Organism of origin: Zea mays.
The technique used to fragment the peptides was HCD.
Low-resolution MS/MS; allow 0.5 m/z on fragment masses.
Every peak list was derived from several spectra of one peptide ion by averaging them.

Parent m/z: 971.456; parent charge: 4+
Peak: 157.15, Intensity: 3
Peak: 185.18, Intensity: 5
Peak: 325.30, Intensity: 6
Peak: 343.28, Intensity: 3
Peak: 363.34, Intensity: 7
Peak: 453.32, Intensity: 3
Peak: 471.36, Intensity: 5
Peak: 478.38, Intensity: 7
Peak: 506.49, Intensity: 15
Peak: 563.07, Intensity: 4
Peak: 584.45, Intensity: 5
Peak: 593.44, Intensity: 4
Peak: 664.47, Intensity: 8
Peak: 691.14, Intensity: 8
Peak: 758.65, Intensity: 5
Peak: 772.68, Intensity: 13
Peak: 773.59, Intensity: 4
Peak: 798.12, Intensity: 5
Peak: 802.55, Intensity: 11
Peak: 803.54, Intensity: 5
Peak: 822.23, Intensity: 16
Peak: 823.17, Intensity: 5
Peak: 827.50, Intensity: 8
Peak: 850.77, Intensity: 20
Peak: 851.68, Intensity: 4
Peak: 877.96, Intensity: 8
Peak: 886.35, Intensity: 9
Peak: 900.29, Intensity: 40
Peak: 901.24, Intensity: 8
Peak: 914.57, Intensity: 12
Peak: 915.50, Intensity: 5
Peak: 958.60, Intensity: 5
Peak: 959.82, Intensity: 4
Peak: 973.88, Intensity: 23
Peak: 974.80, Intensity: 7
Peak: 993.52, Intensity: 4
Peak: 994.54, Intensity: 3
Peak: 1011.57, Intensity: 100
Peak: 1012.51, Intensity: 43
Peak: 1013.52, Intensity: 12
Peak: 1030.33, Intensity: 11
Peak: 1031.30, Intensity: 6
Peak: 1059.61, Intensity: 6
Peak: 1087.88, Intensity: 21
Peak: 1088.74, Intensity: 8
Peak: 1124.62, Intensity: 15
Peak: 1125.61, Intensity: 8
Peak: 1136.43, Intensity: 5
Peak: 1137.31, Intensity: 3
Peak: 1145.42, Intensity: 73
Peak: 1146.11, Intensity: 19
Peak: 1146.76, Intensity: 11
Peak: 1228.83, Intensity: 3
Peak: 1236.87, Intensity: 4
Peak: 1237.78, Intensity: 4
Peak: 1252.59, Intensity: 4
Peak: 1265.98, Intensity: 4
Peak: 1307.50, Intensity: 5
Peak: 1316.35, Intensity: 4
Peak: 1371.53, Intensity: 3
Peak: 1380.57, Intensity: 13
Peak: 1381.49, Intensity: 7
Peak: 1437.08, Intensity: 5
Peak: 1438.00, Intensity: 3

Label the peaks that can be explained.
363.34 y3 +TSR, 478.38 y4 +D, 593.44 y5 +D, 664.47 y6 +A, 827.50 y7 +Y, 914.57 y8 +S, 1011.57 y9 +P, 506.49 y9^2, 1124.62 y10 +L, 563.07 y10^2, 798.12 y15^2, 802.55 b7, 1059.61 b9 +PC[+57.0215], 691.14 b12^2 +PSH, 772.68 b13^2 +Y, 822.23 b14^2 +V, 850.77 b15^2 +G, 900.29 b16^2 +V, 973.88 b17^2 +F, 1030.33 b18^2 +L, 1087.88 b19^2 +D, 1145.42 b20^2 +D, 1265.98 b23^2 +PSG, 1316.35 b24^2 +T, 1380.57 b25^2 +Q, 1437.08 b26^2 +L, 157.15 y1-18, 993.52 y9-18, 584.45 b5-17, 803.54 b7 isotope, 915.50 y8 isotope, 1012.51 y9 isotope, 1125.61 y10 isotope

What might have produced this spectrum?
RFISPSNPC[+57.0215]PSHYVGVFLDDPSGTQLPSYADDTSR
Conf.: 0.99

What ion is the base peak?
m/z 1011.57 is labelled y9, which refers to the last 9 residues (PSYADDTSR), charge 1+.

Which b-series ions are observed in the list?
b7, b9, b12, b13, b14, b15, b16, b17, b18, b19, b20, b23, b24, b25 and b26.

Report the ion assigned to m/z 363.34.
The peak at m/z 363.34 belongs to y3, i.e. the last 3 residues (TSR), charge 1+.